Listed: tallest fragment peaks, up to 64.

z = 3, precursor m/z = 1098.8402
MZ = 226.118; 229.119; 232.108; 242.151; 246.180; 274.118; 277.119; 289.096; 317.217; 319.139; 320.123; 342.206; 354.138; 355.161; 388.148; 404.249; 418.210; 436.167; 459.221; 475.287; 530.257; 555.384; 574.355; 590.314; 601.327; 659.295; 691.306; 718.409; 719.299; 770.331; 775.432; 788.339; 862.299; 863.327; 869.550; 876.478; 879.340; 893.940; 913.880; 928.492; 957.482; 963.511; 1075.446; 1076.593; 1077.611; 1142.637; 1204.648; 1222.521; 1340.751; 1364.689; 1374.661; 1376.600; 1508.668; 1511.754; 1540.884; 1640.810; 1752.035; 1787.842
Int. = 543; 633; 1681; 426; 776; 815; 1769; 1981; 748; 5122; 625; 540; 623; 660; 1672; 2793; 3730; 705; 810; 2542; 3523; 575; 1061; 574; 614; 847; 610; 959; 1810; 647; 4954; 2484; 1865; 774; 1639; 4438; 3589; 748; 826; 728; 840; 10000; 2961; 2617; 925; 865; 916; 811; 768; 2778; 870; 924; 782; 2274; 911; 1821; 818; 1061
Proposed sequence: (+57.02)-FNVGEDC(+57.02)PVFDGLFEFC(+57.02)QLSTGGSVASAVK
Confidence in the match: likely, 75%
Other candidates: none of these, long shot, 25%
Fragment assignments: y11 = 963.51, b2 = 319.14, y9 = 775.43, y10 = 876.48, b3 = 418.21, b7 = 879.34, b9 = 1075.45, y4 = 404.25, y14 = 1364.69, y12 = 1076.59, y5 = 475.29, y15 = 1511.75, C(+57.02)Q internal = 289.10, b7-17 = 862.30, y16 = 1640.81, b6 = 719.30, FE internal = 277.12, y17 = 1787.84, y6 = 574.36, y8 = 718.41, y13 = 1204.65, b10 = 1222.52, PVFD internal = 459.22, y2 = 246.18, y3 = 317.22, FC(+57.02)Q internal = 436.17, FDG internal = 320.12, a6 = 691.31, QL internal = 242.15

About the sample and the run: Taxon: Homo sapiens. Sample conditions: strain: HEK293T; material: cells; treatment: paclitaxel (mitotic arrest); time: mitosis; medium: DMEM with 10% fetal bovine serum; extract: anti-FLAG immunoprecipitation, in-gel digest. Protease: trypsin. MS instrument: Q Exactive HF | fragmentation: HCD.